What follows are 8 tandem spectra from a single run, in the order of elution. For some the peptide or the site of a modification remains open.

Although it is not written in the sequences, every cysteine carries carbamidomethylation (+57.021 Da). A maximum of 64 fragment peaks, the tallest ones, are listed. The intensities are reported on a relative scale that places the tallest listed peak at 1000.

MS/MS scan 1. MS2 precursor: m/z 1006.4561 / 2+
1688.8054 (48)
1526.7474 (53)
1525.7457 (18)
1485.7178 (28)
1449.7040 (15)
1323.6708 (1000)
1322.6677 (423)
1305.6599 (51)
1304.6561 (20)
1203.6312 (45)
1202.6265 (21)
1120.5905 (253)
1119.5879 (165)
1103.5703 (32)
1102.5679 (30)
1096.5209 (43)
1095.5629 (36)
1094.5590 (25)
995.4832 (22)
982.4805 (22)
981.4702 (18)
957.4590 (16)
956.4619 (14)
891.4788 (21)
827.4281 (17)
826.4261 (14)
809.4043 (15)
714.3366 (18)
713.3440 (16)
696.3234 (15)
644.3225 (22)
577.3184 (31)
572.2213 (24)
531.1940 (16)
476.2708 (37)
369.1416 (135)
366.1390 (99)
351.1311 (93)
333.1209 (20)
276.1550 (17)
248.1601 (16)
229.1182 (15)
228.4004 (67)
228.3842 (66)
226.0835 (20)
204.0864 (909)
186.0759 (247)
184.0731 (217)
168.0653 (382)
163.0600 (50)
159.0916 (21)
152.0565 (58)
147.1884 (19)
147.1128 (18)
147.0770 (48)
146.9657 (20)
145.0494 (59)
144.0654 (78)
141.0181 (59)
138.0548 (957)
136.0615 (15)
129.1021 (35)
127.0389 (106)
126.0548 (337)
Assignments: y1 +K at 147.1128, y2 +E at 276.1550, y4 +SI at 476.2708, y5 +T at 577.3184, y8 +ISN at 891.4788, b2 +LD at 229.1182, b6 at 644.3225, y1-H2O at 129.1021, b7-H2O at 713.3440, b7-NH3 at 714.3366, b8-H2O at 826.4261, b9-NH3 at 956.4619, HexNAc fragment at 138.0548, HexNAc fragment at 144.0654, HexNAc-2H2O at 168.0653, HexNAc-H2O at 186.0759, HexNAc at 204.0864, HexHexNAc at 366.1390, Y0 at 1119.5879, Y1 at 1322.6677, Y2 at 1525.7457, b9-NH3 M+1 at 957.4590
Candidate peptides:
#1 LDISN[Glycan:HexNAc2Hex3]TSIEK (0.90)
Matched intensity: 52%

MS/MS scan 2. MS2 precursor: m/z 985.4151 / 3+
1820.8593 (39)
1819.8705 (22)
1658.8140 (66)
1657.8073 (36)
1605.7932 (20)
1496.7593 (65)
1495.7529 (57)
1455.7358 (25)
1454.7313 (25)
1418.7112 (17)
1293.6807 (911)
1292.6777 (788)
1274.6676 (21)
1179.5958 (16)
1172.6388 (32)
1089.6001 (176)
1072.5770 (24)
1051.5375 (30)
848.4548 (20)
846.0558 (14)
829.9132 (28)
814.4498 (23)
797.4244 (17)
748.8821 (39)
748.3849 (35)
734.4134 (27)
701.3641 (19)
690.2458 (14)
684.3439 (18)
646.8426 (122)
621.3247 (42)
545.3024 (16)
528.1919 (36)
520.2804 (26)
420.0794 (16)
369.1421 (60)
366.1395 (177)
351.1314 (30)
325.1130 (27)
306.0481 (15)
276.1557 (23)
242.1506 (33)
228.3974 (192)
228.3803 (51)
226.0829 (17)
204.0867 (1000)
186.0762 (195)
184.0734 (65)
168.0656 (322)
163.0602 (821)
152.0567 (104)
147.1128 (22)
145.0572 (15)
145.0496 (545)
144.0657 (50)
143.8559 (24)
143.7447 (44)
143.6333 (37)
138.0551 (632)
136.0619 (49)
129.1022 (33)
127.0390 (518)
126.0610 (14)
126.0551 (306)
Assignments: y1 +K at 147.1128, y2 +E at 276.1557, y4 +MI at 520.2804, y5 +T at 621.3247, y6 +L at 734.4134, y7 +N at 848.4548, b2 +IQ at 242.1506, b6 at 701.3641, b7 +I at 814.4498, y1-H2O at 129.1022, b6-NH3 at 684.3439, b7-NH3 at 797.4244, HexNAc fragment at 138.0551, HexNAc fragment at 144.0657, HexNAc-2H2O at 168.0656, HexNAc-H2O at 186.0762, HexNAc at 204.0867, HexHexNAc at 366.1395, Hex2HexNAc at 528.1919, Y0^2 at 545.3024, Y1^2 at 646.8426, Y2^2 at 748.3849, Y0 at 1089.6001, Y1 at 1292.6777, Y2 at 1495.7529, Y3 at 1657.8073, Y4 at 1819.8705, Y2^2 M+1 at 748.8821, Y1 M+1 at 1293.6807, Y2 M+1 at 1496.7593, Y3 M+1 at 1658.8140, Y4 M+1 at 1820.8593
Candidate peptides:
#1 IQN[Glycan:HexNAc2Hex9]LTMIEK (0.90)
Matched intensity: 61%

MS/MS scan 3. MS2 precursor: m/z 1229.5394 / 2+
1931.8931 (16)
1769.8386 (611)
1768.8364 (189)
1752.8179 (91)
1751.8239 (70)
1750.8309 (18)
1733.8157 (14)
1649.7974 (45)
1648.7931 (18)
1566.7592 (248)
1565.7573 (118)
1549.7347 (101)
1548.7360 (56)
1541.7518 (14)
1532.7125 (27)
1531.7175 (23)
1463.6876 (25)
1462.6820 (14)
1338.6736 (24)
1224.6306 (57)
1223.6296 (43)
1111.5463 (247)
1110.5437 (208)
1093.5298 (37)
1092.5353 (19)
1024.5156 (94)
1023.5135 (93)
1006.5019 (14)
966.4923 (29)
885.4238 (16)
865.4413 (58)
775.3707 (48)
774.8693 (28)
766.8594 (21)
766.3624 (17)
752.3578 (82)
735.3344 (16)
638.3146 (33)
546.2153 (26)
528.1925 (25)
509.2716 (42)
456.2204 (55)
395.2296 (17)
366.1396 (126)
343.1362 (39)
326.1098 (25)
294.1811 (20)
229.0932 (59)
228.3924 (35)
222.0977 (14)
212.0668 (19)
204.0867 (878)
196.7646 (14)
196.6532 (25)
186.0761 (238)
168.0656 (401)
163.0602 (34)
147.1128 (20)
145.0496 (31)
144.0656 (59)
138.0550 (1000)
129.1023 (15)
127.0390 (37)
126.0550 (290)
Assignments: y1 +K at 147.1128, y2 +F at 294.1811, y3 +T at 395.2296, y4 +N at 509.2716, y5 +E at 638.3146, y6 +N at 752.3578, y7 +L at 865.4413, y8 +T at 966.4923, y9 +G at 1023.5135, y10 +S at 1110.5437, y11 +I at 1223.6296, b2 +NN at 229.0932, b3 +N at 343.1362, b4 +I at 456.2204, y1-H2O at 129.1023, y6-NH3 at 735.3344, y10-H2O at 1092.5353, b2-NH3 at 212.0668, b3-NH3 at 326.1098, HexNAc fragment at 138.0550, HexNAc fragment at 144.0656, HexNAc-2H2O at 168.0656, HexNAc-H2O at 186.0761, HexNAc at 204.0867, HexHexNAc at 366.1396, Hex2HexNAc at 528.1925, Y0 at 1565.7573, Y1 at 1768.8364, y9 M+1 at 1024.5156, y10 M+1 at 1111.5463, y11 M+1 at 1224.6306
Candidate peptides:
#1 NNN[Glycan:HexNAc2Hex3]ISGTLNENTFK (0.90)
Matched intensity: 67%

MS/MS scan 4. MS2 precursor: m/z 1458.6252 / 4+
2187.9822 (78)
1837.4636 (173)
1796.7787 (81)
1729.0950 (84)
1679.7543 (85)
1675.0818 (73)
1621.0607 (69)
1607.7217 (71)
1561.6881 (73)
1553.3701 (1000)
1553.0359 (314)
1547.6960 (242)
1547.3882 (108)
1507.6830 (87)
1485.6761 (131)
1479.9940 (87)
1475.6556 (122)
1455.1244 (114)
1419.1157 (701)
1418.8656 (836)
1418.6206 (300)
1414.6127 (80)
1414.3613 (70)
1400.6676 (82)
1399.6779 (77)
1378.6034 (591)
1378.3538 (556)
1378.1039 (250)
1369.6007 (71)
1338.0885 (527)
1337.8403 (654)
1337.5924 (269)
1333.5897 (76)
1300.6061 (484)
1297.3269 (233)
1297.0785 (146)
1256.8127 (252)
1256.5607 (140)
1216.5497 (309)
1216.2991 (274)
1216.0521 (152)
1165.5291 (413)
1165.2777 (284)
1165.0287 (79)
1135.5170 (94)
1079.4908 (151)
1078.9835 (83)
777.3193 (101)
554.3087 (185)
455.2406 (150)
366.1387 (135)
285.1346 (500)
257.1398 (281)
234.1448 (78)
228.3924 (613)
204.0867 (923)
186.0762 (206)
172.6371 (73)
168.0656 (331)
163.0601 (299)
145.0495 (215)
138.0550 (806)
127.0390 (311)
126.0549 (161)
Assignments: nothing assigned
Candidate peptides: unidentified

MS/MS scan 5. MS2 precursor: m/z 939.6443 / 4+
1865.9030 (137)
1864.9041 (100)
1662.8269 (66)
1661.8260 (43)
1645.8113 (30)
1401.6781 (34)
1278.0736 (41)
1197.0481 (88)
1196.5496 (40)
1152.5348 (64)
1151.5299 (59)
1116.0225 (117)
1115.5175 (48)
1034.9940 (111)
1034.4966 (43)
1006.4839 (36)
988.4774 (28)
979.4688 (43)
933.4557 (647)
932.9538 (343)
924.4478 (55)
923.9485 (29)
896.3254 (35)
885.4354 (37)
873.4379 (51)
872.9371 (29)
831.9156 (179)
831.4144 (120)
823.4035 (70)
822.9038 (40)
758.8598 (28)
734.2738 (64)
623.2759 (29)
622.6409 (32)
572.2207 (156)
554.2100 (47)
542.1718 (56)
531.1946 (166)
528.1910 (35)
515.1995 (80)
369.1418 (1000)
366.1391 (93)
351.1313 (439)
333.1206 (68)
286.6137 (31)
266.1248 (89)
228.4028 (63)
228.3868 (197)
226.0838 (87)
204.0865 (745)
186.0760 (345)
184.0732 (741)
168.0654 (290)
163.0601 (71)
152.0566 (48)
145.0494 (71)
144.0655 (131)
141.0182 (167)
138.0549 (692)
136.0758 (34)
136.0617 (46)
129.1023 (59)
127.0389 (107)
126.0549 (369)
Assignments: b2 +HQ at 266.1248, b5 +DLE at 623.2759, b10 at 1151.5299, b12 +HL at 1401.6781, y1-H2O at 129.1023, HexNAc fragment at 138.0549, HexNAc fragment at 144.0655, HexNAc-2H2O at 168.0654, HexNAc-H2O at 186.0760, HexNAc at 204.0865, HexHexNAc at 366.1391, Hex2HexNAc at 528.1910, Y0^2 at 831.4144, Y1^2 at 932.9538, Y2^2 at 1034.4966, Y3^2 at 1115.5175, Y4^2 at 1196.5496, Y0 at 1661.8260, Y1 at 1864.9041, Y0^2 M+1 at 831.9156, Y1^2 M+1 at 933.4557, Y2^2 M+1 at 1034.9940, Y3^2 M+1 at 1116.0225, b10 M+1 at 1152.5348, Y4^2 M+1 at 1197.0481, Y0 M+1 at 1662.8269, Y1 M+1 at 1865.9030
Candidate peptides:
#1 HQDLENSIVDHLN[Glycan:HexNAc4Hex7Fuc1]K via the M+1 peak (0.90)
Matched intensity: 50%

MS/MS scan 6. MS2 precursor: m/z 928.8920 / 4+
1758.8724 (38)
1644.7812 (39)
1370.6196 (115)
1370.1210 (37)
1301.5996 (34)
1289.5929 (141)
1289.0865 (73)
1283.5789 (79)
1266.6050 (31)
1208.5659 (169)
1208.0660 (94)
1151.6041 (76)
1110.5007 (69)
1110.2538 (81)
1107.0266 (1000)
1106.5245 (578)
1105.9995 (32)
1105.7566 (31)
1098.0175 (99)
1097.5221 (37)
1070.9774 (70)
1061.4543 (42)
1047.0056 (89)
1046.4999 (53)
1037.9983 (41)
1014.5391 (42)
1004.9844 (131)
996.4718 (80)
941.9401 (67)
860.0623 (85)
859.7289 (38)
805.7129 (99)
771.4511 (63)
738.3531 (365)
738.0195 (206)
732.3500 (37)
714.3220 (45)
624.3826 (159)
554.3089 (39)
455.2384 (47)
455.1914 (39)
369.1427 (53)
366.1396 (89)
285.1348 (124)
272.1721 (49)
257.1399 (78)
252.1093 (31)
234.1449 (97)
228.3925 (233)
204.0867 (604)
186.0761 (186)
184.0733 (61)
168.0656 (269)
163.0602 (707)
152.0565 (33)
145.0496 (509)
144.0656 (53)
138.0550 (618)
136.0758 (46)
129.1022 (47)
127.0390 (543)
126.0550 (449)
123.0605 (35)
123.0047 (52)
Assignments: y2 +PR at 272.1721, y6 at 624.3826, y7 +F at 771.4511, y9 +NE at 1014.5391, y10 +H at 1151.6041, y14 at 1644.7812, b2 +HN at 252.1093, HexNAc fragment at 138.0550, HexNAc fragment at 144.0656, HexNAc-2H2O at 168.0656, HexNAc-H2O at 186.0761, HexNAc at 204.0867, HexHexNAc at 366.1396, Y1^3 at 738.0195, Y2^3 at 805.7129, Y3^3 at 859.7289, Y0^2 at 1004.9844, Y1^2 at 1106.5245, Y2^2 at 1208.0660, Y3^2 at 1289.0865, Y4^2 at 1370.1210, imm. Y at 136.0758, Y1^3 M+1 at 738.3531, Y3^3 M+1 at 860.0623, Y1^2 M+1 at 1107.0266, Y2^2 M+1 at 1208.5659, Y3^2 M+1 at 1289.5929, Y4^2 M+1 at 1370.6196
Candidate peptides:
#1 HN[Glycan:HexNAc2Hex8]LSQYDHNEFPGVVPR via the M+1 peak (0.90)
Matched intensity: 56%

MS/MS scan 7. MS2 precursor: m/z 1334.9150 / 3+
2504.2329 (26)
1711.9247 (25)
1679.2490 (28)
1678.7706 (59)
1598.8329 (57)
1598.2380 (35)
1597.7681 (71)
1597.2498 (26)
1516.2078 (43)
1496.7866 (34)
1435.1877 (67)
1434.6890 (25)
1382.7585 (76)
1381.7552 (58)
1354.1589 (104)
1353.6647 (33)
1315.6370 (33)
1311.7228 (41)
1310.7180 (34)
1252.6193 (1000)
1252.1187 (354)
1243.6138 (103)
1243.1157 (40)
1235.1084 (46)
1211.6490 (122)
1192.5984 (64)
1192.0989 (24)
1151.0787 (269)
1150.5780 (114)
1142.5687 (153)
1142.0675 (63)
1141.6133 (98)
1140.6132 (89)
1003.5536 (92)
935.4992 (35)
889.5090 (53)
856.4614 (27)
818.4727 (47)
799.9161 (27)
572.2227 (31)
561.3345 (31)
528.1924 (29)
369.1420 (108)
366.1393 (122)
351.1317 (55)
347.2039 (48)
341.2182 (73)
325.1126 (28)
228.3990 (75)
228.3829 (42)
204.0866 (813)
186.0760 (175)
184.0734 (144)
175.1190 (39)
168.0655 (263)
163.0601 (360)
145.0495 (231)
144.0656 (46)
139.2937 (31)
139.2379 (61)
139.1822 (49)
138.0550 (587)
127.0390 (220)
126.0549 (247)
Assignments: y1 +R at 175.1190, y3 +TA at 347.2039, y5 +TI at 561.3345, y8 +GSL at 818.4727, y9 +A at 889.5090, y10 +N at 1003.5536, y11 +H at 1140.6132, y12 +A at 1211.6490, y13 +V at 1310.7180, y14 +A at 1381.7552, y15 +D at 1496.7866, HexNAc fragment at 138.0550, HexNAc fragment at 144.0656, HexNAc-2H2O at 168.0655, HexNAc-H2O at 186.0760, HexNAc at 204.0866, HexHexNAc at 366.1393, Hex2HexNAc at 528.1924, Y0^2 at 1150.5780, Y1^2 at 1252.1187, Y2^2 at 1353.6647, Y3^2 at 1434.6890, y11 M+1 at 1141.6133, Y0^2 M+1 at 1151.0787, Y1^2 M+1 at 1252.6193, y13 M+1 at 1311.7228, Y2^2 M+1 at 1354.1589, y14 M+1 at 1382.7585, Y3^2 M+1 at 1435.1877
Candidate peptides:
#1 STEN[Glycan:HexNAc2Hex8]GTLTDAVAHNAGSLTITAR (0.90)
Matched intensity: 64%

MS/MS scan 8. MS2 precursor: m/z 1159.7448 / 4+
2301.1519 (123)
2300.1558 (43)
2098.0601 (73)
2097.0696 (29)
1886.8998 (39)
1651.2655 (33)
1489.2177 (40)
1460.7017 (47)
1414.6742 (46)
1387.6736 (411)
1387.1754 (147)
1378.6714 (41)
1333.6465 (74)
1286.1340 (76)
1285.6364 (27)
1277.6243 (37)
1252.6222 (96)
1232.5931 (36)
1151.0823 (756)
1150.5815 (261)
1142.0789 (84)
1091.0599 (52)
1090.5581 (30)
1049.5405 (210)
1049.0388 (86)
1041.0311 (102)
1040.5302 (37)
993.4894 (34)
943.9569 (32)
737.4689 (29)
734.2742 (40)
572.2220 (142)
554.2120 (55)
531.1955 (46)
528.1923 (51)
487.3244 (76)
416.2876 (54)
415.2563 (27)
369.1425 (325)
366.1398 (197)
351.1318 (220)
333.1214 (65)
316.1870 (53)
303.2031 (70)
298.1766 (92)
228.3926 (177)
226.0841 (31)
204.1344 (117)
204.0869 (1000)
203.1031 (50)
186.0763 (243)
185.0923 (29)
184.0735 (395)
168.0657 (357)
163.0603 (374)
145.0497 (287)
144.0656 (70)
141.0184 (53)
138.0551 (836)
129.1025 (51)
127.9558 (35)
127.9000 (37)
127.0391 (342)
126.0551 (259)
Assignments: y2 +GK at 204.1344, y3 +V at 303.2031, y4 +L at 416.2876, y5 +A at 487.3244, y7 +HI at 737.4689, b2 +TT at 203.1031, b3 +L at 316.1870, b4 +V at 415.2563, y1-H2O at 129.1025, b2-H2O at 185.0923, b3-H2O at 298.1766, HexNAc fragment at 138.0551, HexNAc fragment at 144.0656, HexNAc-2H2O at 168.0657, HexNAc-H2O at 186.0763, HexNAc at 204.0869, HexHexNAc at 366.1398, Hex2HexNAc at 528.1923, Y0^2 at 1049.0388, Y1^2 at 1150.5815, Y0 at 2097.0696, Y1 at 2300.1558, Y0^2 M+1 at 1049.5405
Candidate peptides:
#1 TTLVDNNTWNNSHIALVGK plus an N-glycan near 2538 Da; its composition is open, taking the precursor as the M+1 isotope peak (0.90)

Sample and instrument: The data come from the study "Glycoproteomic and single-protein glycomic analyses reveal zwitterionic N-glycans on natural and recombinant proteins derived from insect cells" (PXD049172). Organisms in this study: Spodoptera frugiperda and Trichoplusia ni. Sf9 cells grown 4 days in plain IPL-41 medium, lysed in urea, reduced, alkylated and trypsin-digested; C18-SPE cleanup, then IP-HILIC (TSK-Amide 80) glycopeptide fractionation; data-dependent nanoLC-ESI-MS/MS on an Orbitrap Exploris 480. Recorded for this sample: strain: Sf9; material: whole cell lysate; medium: IPL-41 medium without additives; time: 4 days; extract: tryptic glycopeptides, IP-HILIC enriched; fraction: IP-HILIC fraction 37. enzyme=trypsin. Source instrument: Orbitrap Exploris 480.